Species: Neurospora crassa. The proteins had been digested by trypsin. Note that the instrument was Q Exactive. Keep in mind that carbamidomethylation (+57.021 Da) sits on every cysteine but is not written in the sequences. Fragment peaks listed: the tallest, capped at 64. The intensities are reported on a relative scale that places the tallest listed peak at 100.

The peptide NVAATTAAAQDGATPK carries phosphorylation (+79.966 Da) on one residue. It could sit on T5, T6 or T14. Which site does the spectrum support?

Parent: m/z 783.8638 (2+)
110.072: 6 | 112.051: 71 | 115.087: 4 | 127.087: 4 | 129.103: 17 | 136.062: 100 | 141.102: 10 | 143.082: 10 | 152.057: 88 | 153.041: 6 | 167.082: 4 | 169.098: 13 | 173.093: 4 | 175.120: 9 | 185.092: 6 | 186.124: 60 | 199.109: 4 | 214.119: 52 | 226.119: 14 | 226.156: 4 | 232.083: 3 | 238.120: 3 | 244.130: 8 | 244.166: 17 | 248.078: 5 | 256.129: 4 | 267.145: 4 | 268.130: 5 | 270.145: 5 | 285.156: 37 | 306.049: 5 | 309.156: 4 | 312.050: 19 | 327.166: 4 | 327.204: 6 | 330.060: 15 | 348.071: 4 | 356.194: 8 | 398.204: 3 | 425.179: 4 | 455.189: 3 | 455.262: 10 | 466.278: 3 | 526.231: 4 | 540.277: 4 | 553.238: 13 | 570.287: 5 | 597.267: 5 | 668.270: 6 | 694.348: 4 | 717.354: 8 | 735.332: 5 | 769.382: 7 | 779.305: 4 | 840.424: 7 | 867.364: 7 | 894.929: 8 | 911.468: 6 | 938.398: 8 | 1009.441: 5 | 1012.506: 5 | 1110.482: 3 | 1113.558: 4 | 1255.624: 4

T14 is the modified position, so the peptide reads NVAATTAAAQDGAT[Phospho]PK. The evidence from y5 at 553.238, y8 at 867.364 and y9 at 938.398 fits T14 and not T6. y5 at 553.238, y8 at 867.364 and y9 at 938.398 can be explained by T14 but not by T5.

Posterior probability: 99%
Marked peaks:
* 129.10 = y1-H2O
* 186.12 = a2
* 214.12 = b2
* 226.12 = AAT-H2O internal
* 226.16 = y2-H2O
* 244.13 = AAT internal
* 244.17 = y2
* 267.15 = b3-H2O
* 268.13 = b3-NH3
* 285.16 = b3
* 327.20 = y3-H3PO4
* 356.19 = b4
* 425.18 = y3
* 455.26 = y5-H3PO4
* 540.28 = b6-H2O
* 553.24 = y5
* 570.29 = y6-H3PO4
* 597.27 = y12-H2O 2+
* 668.27 = y6
* 769.38 = y8-H3PO4
* 779.31 = y7-NH3
* 840.42 = y9-H3PO4
* 867.36 = y8
* 911.47 = y10-H3PO4
* 938.40 = y9
* 1009.44 = y10
* 1012.51 = y11-H3PO4
* 1110.48 = y11
* 1113.56 = y12-H3PO4
* 1255.62 = y14-H3PO4